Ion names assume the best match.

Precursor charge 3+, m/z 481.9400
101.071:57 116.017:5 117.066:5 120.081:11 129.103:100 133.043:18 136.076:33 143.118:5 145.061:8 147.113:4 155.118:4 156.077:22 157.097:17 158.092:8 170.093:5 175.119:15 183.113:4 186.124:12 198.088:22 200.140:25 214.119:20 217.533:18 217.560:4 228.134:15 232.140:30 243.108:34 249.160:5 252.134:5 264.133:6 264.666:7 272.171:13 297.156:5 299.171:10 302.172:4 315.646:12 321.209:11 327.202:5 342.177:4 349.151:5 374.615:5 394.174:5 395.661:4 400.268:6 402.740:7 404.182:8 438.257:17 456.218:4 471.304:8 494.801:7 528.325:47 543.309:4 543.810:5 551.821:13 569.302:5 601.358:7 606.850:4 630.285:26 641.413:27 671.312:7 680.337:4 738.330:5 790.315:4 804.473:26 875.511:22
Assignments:
* 175.12 = y1
* 272.17 = y2
* 400.27 = y3
* 471.30 = y4
* 528.33 = y5
* 264.67 = y5++
* 641.41 = y6
* 321.21 = y6++
* 804.47 = y7
* 402.74 = y7++
* 875.51 = y8
* 438.26 = y8++
* 494.80 = y9++
* 551.82 = y10++
* 601.36 = y11++
* 243.11 = b2
* 342.18 = b3
* 456.22 = b4
* 569.30 = b5
* 158.09 = y1-NH3
* 543.31 = y10-NH3++
* 101.07 = a1
* 186.12 = internal NV-CO
* 200.14 = internal AK
* 214.12 = internal NV
* 228.13 = internal NL
* 299.17 = internal NLA
* 327.20 = internal VNL
* 136.08 = imm. Y
* 543.81 = y10-NH3++ 13C
Peptide: (+57.02)-ANVNLAYLGAKPR
Match confidence: 0.70

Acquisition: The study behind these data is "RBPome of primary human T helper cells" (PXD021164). Origin (species): Homo sapiens. Recorded for this sample: material: CD4+ T helper cells (TH0 culture); treatment: UV crosslinking; extract: oligo-dT RNA interactome capture eluate, RNase treated. Proteins were cut into peptides with trypsin. The instrument was Q Exactive HF, and the fragmentation method was HCD.